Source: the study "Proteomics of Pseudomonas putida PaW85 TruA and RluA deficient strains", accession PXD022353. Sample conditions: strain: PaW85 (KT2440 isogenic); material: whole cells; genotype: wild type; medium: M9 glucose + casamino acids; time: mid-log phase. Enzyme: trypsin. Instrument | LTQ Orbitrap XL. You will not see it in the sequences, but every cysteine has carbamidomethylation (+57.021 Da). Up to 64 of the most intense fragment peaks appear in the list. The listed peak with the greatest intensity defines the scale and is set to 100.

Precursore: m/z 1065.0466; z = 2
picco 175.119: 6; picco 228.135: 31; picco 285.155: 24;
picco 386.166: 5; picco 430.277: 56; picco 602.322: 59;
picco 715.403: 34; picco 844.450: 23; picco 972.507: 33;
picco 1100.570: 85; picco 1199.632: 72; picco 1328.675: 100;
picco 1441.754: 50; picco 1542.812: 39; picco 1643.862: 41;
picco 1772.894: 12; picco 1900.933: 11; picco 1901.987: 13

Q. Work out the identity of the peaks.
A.
  175.119 y1 +R
  430.277 y4 +GVV
  602.322 y6 +GD
  715.403 y7 +L
  844.450 y8 +Q(deam)
  972.507 y9 +Q
  1100.570 y10 +Q
  1199.632 y11 +V
  1328.675 y12 +E
  1441.754 y13 +L
  1542.812 y14 +T
  1643.862 y15 +T
  1772.894 y16 +E
  1900.933 y18 +GA
  228.135 int. VQ
  386.166 int. QQQ(deam)

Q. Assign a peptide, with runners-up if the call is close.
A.
1. VEGAETTLEVQQQ(deam)LGDGVVR, 0.90

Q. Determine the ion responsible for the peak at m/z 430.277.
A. The annotation at m/z 430.277 is y4, which stands for the last 4 residues (GVVR), charge 1+.

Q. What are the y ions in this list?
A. y1, y4, y6, y7, y8, y9, y10, y11, y12, y13, y14, y15, y16 and y18.

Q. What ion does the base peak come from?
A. The peak at m/z 1328.675 is y12: the last 12 residues (EVQQQLGDGVVR), charge 1+.

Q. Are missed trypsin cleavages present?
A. No missed cleavages.